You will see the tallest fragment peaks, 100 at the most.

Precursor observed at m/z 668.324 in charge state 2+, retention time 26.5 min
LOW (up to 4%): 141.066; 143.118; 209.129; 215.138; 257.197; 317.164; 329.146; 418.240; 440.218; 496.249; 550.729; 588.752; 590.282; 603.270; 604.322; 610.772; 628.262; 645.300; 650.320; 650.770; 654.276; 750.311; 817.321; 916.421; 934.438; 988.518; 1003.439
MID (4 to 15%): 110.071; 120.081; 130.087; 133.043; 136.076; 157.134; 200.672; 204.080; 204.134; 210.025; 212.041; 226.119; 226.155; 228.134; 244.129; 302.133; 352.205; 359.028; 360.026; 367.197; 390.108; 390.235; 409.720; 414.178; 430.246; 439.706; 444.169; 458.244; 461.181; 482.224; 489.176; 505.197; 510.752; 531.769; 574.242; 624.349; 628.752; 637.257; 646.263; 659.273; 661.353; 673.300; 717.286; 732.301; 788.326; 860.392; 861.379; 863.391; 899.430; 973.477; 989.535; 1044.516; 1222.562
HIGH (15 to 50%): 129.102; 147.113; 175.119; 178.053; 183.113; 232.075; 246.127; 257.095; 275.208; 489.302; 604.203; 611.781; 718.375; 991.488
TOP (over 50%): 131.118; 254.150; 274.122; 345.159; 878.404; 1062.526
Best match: LC(+57.02)ALC(+57.02)GGDVDKK (prob. 99%)
Chemical formula: C54H94N16O19S2 | Cleavages seen: 10 of 11 | Species: Tenebrio molitor | Stretches of unproven order: G7-D8
Peak annotations:
- 129.102: y1-H2O
- 130.087: y1-NH3
- 133.043: imm. C(cam)
- 147.113: y1
- 204.080: internal-C(+57.02)A-CO
- 232.075: internal-C(+57.02)A
- 244.129: internal-DK
- 246.127: a2
- 257.197: y2-H2O
- 274.122: b2
- 275.208: y2
- 317.164: a3
- 329.146: internal-GGDV
- 345.159: b3
- 390.108: internal-C(+57.02)GGD
- 390.235: y3
- 430.246: a4
- 439.706: y8 2+
- 458.244: b4
- 489.302: y4
- 496.249: y9 2+
- 531.769: y10 2+
- 603.270: y11-NH3 2+
- 611.781: y11 2+
- 661.353: y6
- 718.375: y7
- 860.392: y8-H2O
- 861.379: y8-NH3
- 878.404: y8
- 973.477: y9-H2O
- 991.488: y9
- 1044.516: y10-H2O
- 1062.526: y10
- 1222.562: y11

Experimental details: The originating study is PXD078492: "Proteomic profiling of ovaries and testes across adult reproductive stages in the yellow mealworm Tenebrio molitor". Biological source: Tenebrio molitor. Recorded for this sample: material: ovary; time: 1 days post-eclosion. Digest: trypsin. Instrument: Q Exactive HF (fragmentation by HCD).